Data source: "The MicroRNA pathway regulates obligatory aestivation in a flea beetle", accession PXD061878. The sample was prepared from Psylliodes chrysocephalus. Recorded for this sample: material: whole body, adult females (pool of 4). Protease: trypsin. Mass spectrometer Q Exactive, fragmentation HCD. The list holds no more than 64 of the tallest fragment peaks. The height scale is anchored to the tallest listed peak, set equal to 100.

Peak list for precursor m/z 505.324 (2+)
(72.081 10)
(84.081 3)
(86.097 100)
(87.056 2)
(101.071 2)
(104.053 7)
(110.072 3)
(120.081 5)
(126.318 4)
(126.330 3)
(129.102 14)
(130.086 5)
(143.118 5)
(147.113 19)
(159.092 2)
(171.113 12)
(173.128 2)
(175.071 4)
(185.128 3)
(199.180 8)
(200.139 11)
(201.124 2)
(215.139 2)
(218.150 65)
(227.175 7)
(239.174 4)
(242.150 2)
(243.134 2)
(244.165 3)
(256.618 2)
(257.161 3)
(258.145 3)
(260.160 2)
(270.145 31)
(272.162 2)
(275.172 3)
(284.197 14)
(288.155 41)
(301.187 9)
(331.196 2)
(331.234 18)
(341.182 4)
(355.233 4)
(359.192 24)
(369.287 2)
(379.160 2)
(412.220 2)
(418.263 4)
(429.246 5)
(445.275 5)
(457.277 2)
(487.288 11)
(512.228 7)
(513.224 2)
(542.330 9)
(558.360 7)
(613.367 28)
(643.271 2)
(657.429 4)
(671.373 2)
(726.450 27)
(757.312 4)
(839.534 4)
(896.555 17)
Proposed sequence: IGILAIQGPK
Match confidence: 0.99
Elemental formula: C47H84N12O12
Calculated mass: 1008.6332 Da
Share of listed intensity explained: 49%
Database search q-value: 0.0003
From protein: Sarcosine dehydrogenase (PSYICH_LOCUS4877, A0A9P0GBV2)
Precursor neutral mass: 1008.633 Da
Peaks accounted for: 147.113 y1, 244.165 y2, 301.187 y3, 429.246 y4, 542.330 y5, 613.367 y6, 726.450 y7, 839.534 y8, 896.555 y9, 171.113 b2, 284.197 b3, 129.102 y1-H2O, 130.086 y1-NH3, 412.220 y4-NH3, 143.118 a2, 185.128 int. LA, 199.180 int. IL-CO, 227.175 int. IL, 242.150 int. IQ, 355.233 int. GILA, 84.081 Imm-K-NH3, 86.097 Imm-L/I, 101.071 Imm-Q
Likely also present: HTLC(cam)MNVVLGIQK [z=3] - 275.172 y2, 445.275 y4, 512.228 b4, 558.360 y5, 643.271 b5, 657.429 y6, 757.312 b6